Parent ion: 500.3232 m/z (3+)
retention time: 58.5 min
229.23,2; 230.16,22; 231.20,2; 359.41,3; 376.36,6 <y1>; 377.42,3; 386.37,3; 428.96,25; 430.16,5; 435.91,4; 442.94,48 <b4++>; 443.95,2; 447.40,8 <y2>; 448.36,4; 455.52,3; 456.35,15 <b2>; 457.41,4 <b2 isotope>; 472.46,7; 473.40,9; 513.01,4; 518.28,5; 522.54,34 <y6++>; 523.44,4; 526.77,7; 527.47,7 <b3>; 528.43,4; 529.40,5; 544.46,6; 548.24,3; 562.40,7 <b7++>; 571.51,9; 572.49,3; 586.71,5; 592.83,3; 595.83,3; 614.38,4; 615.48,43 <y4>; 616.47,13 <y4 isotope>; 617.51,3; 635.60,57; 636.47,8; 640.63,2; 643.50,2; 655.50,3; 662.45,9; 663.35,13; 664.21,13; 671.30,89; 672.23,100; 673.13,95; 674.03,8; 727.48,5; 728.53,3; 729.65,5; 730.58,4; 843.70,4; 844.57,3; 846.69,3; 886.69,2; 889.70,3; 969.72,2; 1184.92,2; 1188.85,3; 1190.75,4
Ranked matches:
#1 [TMT6plex]-PEAK[TMT6plex]PAAK[TMT6plex] (0.99)
Mods: a TMT 6/10/11-plex tag on the N-terminus, a TMT 6/10/11-plex tag on K4 and a TMT 6/10/11-plex tag on K8; Elemental formula: C60[13C]12H122N13[15N]3O17; Calculated mass: 1497.9487 Da; Precursor mass error: -0.7 ppm; Explained intensity: 24%; Backbone bonds with an ion: 5 of 7; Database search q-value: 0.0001; Protein: Myosin-binding protein C, fast-type (Mybpc2, Q5XKE0); Location: 2-9; Protein's organism: Mus musculus; Order not shown by the fragments: P1-E2, P5-A6

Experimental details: Organism of origin: Mus musculus. The protease used was trypsin. Spectra were recorded on Q Exactive using CID fragmentation. Fragment masses are of low resolution, good to about 0.5 m/z.